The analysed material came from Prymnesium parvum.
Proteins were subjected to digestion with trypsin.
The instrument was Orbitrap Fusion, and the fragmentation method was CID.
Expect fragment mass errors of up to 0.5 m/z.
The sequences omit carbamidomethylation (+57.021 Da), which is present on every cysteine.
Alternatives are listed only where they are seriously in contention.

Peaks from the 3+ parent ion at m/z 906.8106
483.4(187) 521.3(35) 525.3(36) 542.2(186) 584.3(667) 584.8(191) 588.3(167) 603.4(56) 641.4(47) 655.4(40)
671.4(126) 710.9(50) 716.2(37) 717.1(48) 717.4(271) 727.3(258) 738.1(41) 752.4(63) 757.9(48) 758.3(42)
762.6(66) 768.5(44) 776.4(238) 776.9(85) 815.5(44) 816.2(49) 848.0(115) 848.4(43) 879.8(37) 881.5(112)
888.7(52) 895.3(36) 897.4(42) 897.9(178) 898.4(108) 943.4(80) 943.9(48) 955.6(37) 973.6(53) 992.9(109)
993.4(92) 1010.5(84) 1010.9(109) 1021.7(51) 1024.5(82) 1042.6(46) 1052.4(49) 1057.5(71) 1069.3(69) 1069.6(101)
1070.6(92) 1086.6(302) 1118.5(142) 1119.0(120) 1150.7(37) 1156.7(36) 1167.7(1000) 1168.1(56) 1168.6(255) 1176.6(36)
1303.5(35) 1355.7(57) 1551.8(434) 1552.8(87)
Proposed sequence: KAALVPGNCLPLEGMPPGTVINNVEK (fairly confident, 90%)
Mods: only the fixed ones
Monoisotopic mass: 2717.4244 Da
Precursor mass error: -5.3 ppm
Explained intensity: 47%
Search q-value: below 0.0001
Organism: Prymnesium parvum
Measured neutral mass: 2717.410 Da
Identified fragments: {"y11": 1167.7, "y11 2+": 584.3, "b15": 1551.8, "b15 2+": 776.4, "b5": 483.4, "y21 2+": 1118.5, "y16 2+": 848.0, "y8-H2O": 898.4, "b20-H2O 2+ or b20-NH3 2+": 993.4, "b15 M+1": 1552.8, "b10": 1024.5, "y13": 1355.7, "y22 2+": 1168.1, "y5": 603.4, "y9": 973.6, "b14 2+": 710.9, "y7": 815.5, "y6": 716.2, "y11-NH3": 1150.7, "y9-H2O": 955.6}